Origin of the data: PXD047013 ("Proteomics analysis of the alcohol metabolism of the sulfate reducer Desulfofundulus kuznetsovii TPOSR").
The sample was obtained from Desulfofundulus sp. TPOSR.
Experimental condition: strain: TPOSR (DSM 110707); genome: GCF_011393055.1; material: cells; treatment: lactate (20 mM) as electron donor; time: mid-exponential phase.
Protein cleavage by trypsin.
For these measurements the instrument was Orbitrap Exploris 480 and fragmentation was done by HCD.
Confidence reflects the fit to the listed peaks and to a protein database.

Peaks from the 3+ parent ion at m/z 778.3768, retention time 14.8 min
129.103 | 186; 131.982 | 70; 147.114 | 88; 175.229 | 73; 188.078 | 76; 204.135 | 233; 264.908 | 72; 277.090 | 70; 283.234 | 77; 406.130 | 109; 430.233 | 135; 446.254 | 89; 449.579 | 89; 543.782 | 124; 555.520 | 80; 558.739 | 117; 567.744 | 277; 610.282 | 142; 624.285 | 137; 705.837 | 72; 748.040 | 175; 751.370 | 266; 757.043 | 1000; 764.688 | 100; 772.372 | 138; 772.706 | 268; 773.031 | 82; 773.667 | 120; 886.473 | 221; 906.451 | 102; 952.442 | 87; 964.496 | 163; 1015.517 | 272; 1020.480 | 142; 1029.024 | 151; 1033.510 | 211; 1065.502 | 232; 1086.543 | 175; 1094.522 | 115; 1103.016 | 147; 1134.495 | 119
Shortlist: unassigned
Measured neutral mass: 2332.109 Da